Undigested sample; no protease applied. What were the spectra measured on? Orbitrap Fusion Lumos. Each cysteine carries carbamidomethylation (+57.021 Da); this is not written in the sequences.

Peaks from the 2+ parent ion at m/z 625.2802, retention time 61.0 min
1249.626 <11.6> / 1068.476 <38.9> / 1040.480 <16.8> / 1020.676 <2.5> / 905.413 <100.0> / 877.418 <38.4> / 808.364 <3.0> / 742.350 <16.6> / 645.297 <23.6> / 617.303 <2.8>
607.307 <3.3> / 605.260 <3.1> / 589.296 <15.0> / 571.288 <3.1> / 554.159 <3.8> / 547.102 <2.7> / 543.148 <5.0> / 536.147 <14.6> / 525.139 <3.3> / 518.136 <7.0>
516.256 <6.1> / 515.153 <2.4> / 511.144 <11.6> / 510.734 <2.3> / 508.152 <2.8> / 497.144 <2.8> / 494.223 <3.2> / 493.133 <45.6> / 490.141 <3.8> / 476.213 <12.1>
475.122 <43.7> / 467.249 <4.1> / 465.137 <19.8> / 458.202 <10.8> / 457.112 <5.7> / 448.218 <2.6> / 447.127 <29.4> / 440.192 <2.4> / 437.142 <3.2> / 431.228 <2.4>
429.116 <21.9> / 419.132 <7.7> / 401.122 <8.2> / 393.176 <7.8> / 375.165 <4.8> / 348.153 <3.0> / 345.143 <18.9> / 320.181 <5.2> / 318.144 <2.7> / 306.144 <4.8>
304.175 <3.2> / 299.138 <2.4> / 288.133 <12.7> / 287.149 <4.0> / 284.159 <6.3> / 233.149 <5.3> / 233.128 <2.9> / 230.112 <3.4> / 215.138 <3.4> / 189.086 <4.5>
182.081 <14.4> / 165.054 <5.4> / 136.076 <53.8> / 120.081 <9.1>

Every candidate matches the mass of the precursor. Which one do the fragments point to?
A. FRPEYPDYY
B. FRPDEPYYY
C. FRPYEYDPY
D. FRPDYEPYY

Answer: B (FRPDEPYYY).

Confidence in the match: high, 99%
Explained peaks:
120.081 imm. F
136.076 imm. Y
182.081 y1
287.149 b2-NH3
304.175 b2
345.143 y2
516.256 b4
605.260 y4
617.303 a5
645.297 b5
742.350 b6
877.418 a7
905.413 b7
1040.480 a8
1068.476 b8